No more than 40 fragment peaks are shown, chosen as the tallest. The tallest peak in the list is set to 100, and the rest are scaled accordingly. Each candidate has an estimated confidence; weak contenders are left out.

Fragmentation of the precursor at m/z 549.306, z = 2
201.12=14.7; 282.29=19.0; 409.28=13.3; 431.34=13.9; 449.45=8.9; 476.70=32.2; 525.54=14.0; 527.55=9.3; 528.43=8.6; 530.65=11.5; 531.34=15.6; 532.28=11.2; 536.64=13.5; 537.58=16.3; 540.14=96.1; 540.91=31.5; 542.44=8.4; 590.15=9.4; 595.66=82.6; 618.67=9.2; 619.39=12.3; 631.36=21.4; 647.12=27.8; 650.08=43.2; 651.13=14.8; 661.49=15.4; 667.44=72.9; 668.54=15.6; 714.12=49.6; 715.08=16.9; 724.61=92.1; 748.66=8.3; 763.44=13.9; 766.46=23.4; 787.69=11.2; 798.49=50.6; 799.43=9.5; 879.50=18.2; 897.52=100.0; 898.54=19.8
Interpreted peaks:
y5 667.44
y6 798.49
y7 897.52
y7++ 449.45
b2 201.12
b4 431.34
b3-H2O 282.29
prec-H2O++ 540.14
y5 isotope 668.54
y6 isotope 799.43
y7 isotope 898.54
Match: VTVMPFYLK 0.98
Modifications: none; Calculated monoisotopic mass: 1096.5991 Da; Share of listed intensity explained: 39%; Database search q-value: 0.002; Residues whose order the peaks leave open: V1-T2, P5-K9

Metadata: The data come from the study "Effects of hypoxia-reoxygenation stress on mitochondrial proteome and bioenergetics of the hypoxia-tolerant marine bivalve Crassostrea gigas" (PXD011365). In terms of species, the sample is from Magallana gigas. Conditions of this sample: material: gill mitochondria; extract: phosphoprotein-enriched mitochondrial proteins. Protease used: trypsin. Fragment masses are of low resolution, good to about 0.5 m/z.